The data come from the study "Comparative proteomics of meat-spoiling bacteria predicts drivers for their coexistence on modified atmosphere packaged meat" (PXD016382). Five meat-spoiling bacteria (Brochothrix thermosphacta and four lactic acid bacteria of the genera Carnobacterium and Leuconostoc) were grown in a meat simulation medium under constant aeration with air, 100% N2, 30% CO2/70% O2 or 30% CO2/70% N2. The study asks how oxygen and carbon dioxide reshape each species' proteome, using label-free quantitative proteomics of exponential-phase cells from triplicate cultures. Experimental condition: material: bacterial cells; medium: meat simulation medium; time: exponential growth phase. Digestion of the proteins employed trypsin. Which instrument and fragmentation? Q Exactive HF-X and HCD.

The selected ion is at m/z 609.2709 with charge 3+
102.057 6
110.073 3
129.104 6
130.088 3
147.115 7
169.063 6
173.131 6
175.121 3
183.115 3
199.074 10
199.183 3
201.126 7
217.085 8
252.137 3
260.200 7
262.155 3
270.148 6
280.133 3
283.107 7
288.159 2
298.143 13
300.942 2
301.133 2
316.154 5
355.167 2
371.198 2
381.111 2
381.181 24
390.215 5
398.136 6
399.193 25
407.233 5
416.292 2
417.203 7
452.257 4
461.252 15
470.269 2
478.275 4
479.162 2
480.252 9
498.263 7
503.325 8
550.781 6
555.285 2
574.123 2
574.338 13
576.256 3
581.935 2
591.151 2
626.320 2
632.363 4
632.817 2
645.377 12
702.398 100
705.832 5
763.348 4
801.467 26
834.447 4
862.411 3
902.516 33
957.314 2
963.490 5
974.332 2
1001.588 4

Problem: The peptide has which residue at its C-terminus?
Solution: It is lysine (K).

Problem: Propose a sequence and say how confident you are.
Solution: EGNDM(ox)YHEMAESGVLK (prob. 0.99)

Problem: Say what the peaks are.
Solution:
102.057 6 a1
110.073 3 immonium H
129.104 6 y1-H2O
130.088 3 y1-NH3
147.115 7 y1
169.063 6 b2-H2O
173.131 6 n/a
175.121 3 n/a
183.115 3 n/a
199.074 10 n/a
199.183 3 n/a
201.126 7 n/a
217.085 8 n/a
252.137 3 n/a
260.200 7 y2
262.155 3 n/a
270.148 6 n/a
280.133 3 n/a
283.107 7 b3-H2O
288.159 2 n/a
298.143 13 n/a
300.942 2 n/a
301.133 2 n/a
316.154 5 n/a
355.167 2 n/a
371.198 2 n/a
381.111 2 n/a
381.181 24 n/a
390.215 5 n/a
398.136 6 b4-H2O
399.193 25 n/a
407.233 5 n/a
416.292 2 y4
417.203 7 n/a
452.257 4 n/a
461.252 15 n/a
470.269 2 n/a
478.275 4 n/a
479.162 2 n/a
480.252 9 n/a
498.263 7 n/a
503.325 8 y5
550.781 6 y10++
555.285 2 n/a
574.123 2 n/a
574.338 13 n/a
576.256 3 n/a
581.935 2 n/a
591.151 2 n/a
626.320 2 n/a
632.363 4 y6
632.817 2 n/a
645.377 12 n/a
702.398 100 n/a
705.832 5 y12++
763.348 4 y13++
801.467 26 n/a
834.447 4 y8
862.411 3 n/a
902.516 33 n/a
957.314 2 n/a
963.490 5 y9
974.332 2 n/a
1001.588 4 n/a
Further peaks fit a co-eluting peptide: ESVTVGAIAQSR [z=2] - y1 175.121, b2 217.085, y2 262.155, b3 316.154, y3 390.215, b4 417.203, y4 461.252, y5 574.338, y6 645.377, y7 702.398, y8 801.467, y9 902.516, y10 1001.588